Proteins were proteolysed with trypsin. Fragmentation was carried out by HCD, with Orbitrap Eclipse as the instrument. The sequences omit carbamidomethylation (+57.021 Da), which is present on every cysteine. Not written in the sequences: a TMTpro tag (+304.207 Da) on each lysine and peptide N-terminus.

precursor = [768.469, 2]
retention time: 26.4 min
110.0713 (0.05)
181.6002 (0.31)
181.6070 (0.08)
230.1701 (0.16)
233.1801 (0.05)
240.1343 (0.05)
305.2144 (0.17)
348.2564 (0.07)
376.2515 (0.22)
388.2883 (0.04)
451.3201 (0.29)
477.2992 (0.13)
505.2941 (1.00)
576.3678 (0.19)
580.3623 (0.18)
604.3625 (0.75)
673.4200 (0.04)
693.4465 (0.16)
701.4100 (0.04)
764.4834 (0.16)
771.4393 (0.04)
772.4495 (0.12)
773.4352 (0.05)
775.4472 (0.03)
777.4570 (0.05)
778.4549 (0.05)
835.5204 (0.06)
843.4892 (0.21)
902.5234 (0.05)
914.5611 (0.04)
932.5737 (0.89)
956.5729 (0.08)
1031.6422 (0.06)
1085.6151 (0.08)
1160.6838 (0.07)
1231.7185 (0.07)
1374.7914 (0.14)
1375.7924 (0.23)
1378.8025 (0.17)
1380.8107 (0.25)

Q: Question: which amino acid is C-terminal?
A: Lysine (K).

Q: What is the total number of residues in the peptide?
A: Residue count: 9.

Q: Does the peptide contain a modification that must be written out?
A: No, none to report.

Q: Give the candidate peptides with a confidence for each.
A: AEVPAALEK
Match confidence: very strong, 99%
Other possibilities: nothing close

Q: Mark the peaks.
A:
240.13 → int. PAA
305.21 → intact tag
348.26 → a(1)
376.25 → b(1)
451.32 → y(1)
477.30 → a(2)
505.29 → b(2)
576.37 → a(3)
580.36 → y(2)
604.36 → b(3)
673.42 → a(4)
693.45 → y(3)
701.41 → b(4)
764.48 → y(4)
772.45 → b(5)
835.52 → y(5)
843.49 → b(6)
914.56 → y(6)-H2O
932.57 → y(6)
956.57 → b(7)
1031.64 → y(7)
1085.62 → b(8)
1160.68 → y(8)

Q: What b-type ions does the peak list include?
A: b1, b2, b3, b4, b5, b6, b7 and b8.

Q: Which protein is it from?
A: Thiamine-triphosphatase (Thtpa, Q8JZL3), residues 166 to 174.